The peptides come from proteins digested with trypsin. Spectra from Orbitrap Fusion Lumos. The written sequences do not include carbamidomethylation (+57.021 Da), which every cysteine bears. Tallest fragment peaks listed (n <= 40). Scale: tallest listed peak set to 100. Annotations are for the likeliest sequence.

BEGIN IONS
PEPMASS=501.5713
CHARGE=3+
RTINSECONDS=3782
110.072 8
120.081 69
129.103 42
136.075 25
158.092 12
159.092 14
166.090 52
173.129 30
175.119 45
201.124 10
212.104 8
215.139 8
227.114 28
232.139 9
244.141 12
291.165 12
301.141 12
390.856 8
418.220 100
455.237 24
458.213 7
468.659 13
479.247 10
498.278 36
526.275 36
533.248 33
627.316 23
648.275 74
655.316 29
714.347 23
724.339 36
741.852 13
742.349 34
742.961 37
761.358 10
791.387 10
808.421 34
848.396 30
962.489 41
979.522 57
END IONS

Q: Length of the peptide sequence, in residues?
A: Residue count: 13.

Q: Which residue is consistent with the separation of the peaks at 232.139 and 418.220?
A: The interval measures 186.081 and matches tryptophan (W), residue mass 186.079.

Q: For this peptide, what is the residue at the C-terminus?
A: Arginine, written R.

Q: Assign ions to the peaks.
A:
y(1)	175.119
y(2)	232.139
y(3)	418.220
y(4)	533.248
y(5)	648.275
y(6)	761.358
y(7)	848.396
b(2)	244.141
b(4)	455.237
b(5)	526.275
b(6)	655.316
b(7)	742.349
y(1)-NH3	158.092
b(2)-NH3	227.114
b(7)-H2O	724.339
a(5)	498.278
internal SI-CO	173.129
internal SI	201.124
internal PN	212.104
immonium W	159.092

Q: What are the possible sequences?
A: SRPNAESIDDWGR (0.99)

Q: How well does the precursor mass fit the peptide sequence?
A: Theoretical m/z = 501.5709, thus error = +0.7 ppm.